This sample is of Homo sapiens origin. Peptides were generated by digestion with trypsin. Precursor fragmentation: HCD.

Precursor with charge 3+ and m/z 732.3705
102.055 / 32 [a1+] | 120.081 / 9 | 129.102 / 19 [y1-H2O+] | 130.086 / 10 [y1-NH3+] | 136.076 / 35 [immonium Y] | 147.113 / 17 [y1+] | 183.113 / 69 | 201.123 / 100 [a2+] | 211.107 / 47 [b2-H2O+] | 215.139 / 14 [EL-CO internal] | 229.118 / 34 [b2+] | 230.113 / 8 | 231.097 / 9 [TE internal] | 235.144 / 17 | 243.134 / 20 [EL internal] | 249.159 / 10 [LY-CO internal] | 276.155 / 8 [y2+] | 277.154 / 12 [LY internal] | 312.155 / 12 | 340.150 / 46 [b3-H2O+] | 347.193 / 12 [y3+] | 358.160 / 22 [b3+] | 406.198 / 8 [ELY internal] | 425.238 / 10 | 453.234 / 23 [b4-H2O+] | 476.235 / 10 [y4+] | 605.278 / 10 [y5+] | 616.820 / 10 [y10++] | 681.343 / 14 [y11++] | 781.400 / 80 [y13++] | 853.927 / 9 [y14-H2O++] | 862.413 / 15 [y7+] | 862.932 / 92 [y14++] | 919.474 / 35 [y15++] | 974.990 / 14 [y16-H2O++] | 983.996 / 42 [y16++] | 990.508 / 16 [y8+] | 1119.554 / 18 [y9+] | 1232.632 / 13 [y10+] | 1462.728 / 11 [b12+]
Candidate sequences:
  EVELYVTEIEKEKEEAEK (confidence 0.99)
Modified residues: none
Molecular formula: C96H155N21O37
Calculated mass: 2194.0893 Da
Mass error: +0.2 ppm
Share of listed intensity explained: 87%
Bond coverage: 15 of 17
From protein: Proteasome subunit alpha-type 8 (PSMA8, Q8TAA3)
Protein's organism: Homo sapiens
Measured neutral mass: 2194.090 Da